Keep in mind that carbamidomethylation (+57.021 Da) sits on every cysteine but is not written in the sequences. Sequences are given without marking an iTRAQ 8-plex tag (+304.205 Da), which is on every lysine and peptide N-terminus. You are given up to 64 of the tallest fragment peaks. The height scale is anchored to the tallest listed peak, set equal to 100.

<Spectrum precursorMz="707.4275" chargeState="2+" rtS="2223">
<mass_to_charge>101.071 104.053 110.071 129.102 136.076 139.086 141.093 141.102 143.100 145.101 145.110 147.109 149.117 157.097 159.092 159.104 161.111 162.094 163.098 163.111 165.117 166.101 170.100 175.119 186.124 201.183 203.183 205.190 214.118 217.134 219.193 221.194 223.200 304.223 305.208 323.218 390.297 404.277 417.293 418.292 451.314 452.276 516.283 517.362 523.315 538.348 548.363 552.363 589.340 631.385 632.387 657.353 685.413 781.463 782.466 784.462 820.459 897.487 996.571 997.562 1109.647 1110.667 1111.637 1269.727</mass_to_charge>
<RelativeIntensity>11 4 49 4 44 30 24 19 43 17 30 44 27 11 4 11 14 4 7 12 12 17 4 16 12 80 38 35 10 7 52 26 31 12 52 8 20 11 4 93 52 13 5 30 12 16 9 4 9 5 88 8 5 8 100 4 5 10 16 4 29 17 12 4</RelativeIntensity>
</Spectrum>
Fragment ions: 451.314: y1; 538.348: y2; 685.413: y3; 782.466: y4; 897.487: y5; 996.571: y6; 418.292: b1; 517.362: b2; 632.387: b3; 390.297: a1; 305.208: tag ion
ID: IVDPFSK
Conf.: confident
Modifications: only the fixed ones
Share of listed intensity explained: 34%
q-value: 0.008
Organism: Ctenopharyngodon idella
Neutral mass: 1412.840 Da
Residues whose order the peaks leave open: none

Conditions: The proteins had been digested by trypsin. For these measurements the instrument was Q Exactive.